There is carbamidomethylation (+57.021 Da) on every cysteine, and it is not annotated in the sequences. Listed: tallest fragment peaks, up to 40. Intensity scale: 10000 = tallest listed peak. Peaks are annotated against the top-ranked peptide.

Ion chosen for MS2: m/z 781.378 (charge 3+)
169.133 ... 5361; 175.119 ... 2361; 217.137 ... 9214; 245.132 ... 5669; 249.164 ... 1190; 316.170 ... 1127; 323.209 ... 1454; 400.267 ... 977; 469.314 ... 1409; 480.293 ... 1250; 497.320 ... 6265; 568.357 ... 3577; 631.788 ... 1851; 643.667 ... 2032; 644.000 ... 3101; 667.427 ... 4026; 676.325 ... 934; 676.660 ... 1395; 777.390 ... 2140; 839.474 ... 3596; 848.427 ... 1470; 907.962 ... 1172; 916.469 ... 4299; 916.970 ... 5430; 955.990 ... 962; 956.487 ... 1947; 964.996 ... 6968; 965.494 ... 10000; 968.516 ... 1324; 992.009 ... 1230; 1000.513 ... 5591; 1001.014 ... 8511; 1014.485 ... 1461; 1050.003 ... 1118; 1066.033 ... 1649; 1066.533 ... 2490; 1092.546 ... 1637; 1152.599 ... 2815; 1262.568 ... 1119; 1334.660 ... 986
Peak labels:
| m/z | ion |
|---|---|
| 965.494 | y18-H3PO4++ isotope |
| 217.137 | a2 |
| 1001.014 | y19-H3PO4++ isotope |
| 964.996 | y18-H3PO4++ |
| 497.320 | y4 |
| 245.132 | b2 |
| 1000.513 | y19-H3PO4++ |
| 916.970 | y17-H3PO4++ isotope |
| 916.469 | y17-H3PO4++ |
| 667.427 | y6 |
| 839.474 | y8 |
| 568.357 | y5 |
| 1152.599 | y11 |
| 1066.533 | y20-H3PO4++ isotope |
| 175.119 | y1 |
| 1066.033 | y20-H3PO4++ |
| 1092.546 | b10-H3PO4 |
| 323.209 | internal PPK |
| 676.660 | y18+++ isotope |
| 968.516 | y9 |
| 480.293 | y4-NH3 |
| 249.164 | y4++ |
| 316.170 | b3 |
| 400.267 | y3 |
| 676.325 | y18+++ |
Peptide candidates:
1) IMAPPERDLS(+79.97)PSEGDVAPPKR [secure, 98%]
Molecular formula: C97H161N28O35PS; Bond coverage: 10 of 20; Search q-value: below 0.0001; Species: Mus musculus; Order not fixed by the main ion series: I1-M2, P4-S10, P11-S12, G14-D15, P19-K20

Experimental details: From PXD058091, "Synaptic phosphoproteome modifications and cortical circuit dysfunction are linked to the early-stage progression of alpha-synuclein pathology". This one is from Mus musculus. Recorded for this sample: strain: C57; material: sensorimotor cortex homogenate; treatment: alpha-synuclein preformed fibrils; time: 3 months post-injection; extract: phosphopeptide enrichment (PolyMAC). Proteins were digested with trypsin. Fragmentation by HCD; spectra measured on Orbitrap Fusion Lumos.